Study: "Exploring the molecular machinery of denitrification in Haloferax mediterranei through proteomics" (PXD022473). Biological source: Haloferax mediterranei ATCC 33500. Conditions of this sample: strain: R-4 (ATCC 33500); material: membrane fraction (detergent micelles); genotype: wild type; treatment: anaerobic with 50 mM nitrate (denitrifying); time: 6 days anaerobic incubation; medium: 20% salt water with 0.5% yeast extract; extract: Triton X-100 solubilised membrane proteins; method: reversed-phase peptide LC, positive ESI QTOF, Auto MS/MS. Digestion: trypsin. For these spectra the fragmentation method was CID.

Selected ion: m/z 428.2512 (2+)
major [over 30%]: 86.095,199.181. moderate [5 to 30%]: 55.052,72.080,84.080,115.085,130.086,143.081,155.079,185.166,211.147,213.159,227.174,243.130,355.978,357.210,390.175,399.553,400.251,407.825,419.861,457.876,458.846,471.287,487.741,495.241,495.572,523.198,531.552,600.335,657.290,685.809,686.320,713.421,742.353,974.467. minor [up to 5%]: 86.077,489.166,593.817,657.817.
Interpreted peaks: 400.251: y4, 471.287: y5 +A, 600.335: y6 +E, 713.421: y7 +L, 357.210: y7++, 143.081: b2 +AA, 130.086: y1-NH3, 115.085: a2, 155.079: int PG, 72.080: imm V, 84.080: imm K-NH3, 86.095: imm L/I
Leading candidate: AALEAPGVK - confident
Calculated mass: 854.4862 Da | Share of listed intensity explained: 50% | Bond coverage: 4 of 8 | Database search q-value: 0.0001 | Protein match: Cobyrinic acid ac-diamide synthase (pta, I3R3A5) | Protein's organism: Haloferax mediterranei | Observed mass: 854.488 Da | Stretches of unproven order: P6-K9